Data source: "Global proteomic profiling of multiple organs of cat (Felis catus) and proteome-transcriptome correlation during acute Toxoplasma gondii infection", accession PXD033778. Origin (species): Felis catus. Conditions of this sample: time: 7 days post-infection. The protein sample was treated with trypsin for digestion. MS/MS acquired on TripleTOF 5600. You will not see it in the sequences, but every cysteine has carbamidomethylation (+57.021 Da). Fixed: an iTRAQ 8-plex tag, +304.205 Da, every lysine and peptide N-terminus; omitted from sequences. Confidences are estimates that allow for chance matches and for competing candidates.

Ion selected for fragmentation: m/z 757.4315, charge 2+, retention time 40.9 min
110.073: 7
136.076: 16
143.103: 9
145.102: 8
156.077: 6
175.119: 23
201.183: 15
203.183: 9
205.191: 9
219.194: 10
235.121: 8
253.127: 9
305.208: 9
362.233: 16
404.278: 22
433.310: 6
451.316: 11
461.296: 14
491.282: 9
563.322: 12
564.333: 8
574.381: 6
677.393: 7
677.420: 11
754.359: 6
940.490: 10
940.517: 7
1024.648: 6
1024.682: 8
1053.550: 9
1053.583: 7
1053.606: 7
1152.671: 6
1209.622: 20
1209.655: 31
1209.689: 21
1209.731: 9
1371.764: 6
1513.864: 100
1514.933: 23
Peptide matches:
1) GVIFTEAFVAR - very high, 99%
Mods: only the fixed ones; Calculated mass: 1512.8607 Da; Matched intensity: 36%; Cleavages seen: 5 of 10; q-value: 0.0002; Organism: Felis catus; Neutral mass: 1512.848 Da; Order not shown by the fragments: F4-E6, A7-A10
Labelled peaks: {"175.119": "y1", "563.322": "y5", "940.490": "y8", "1053.583": "y9", "362.233": "b1", "461.296": "b2", "574.381": "b3", "433.310": "a2", "1513.864": "prec"}